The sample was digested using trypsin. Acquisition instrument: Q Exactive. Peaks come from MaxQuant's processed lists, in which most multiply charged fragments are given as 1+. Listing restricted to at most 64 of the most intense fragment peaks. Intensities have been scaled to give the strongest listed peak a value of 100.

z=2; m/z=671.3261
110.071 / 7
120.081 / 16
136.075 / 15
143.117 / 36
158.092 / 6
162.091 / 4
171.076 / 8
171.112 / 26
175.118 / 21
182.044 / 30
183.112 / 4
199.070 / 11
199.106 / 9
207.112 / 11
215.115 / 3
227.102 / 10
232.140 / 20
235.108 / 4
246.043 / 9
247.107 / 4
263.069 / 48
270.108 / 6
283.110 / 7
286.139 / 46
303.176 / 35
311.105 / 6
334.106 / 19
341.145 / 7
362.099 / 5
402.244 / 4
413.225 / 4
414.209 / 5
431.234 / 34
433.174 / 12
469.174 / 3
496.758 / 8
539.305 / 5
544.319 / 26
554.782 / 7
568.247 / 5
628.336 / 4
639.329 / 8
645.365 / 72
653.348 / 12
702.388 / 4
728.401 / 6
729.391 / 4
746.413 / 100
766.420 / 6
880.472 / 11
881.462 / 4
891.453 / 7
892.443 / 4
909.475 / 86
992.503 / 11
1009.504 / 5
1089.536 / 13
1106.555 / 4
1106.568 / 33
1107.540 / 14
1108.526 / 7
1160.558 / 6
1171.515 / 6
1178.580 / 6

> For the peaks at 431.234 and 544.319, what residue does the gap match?
The gap is 113.085, which matches leucine or isoleucine (L/I), residue mass 113.084.

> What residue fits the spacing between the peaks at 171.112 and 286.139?
Gap of 115.027 observed, consistent with residue mass 115.027 for aspartate (D).

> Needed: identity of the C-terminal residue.
Arginine, i.e. R.

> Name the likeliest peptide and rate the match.
VADM[Oxidation]YTTLQAGR
Posterior probability: 99%

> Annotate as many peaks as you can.
136.08	imm. Y
143.12	a2
158.09	y1-NH3
171.11	b2
175.12	y1
215.12	y2-NH3
232.14	y2
263.07	int. DM[Oxidation]
283.11	int. M[Oxidation]Y-CO
286.14	b3
303.18	y3
311.11	int. M[Oxidation]Y
334.11	int. ADM[Oxidation]
413.23	y4-H2O
414.21	y4-NH3
431.23	y4
433.17	b4
544.32	y5
628.34	y6-NH3
639.33	parent-CH4SO^2
645.37	y6
728.40	y7-H2O
729.39	y7-NH3
746.41	y7
892.44	y8-NH3
909.48	y8
1107.54	y10-CH4SO
1178.58	y11-CH4SO

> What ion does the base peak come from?
m/z 746.413, ion y7, the last 7 residues (TTLQAGR), charge 1+.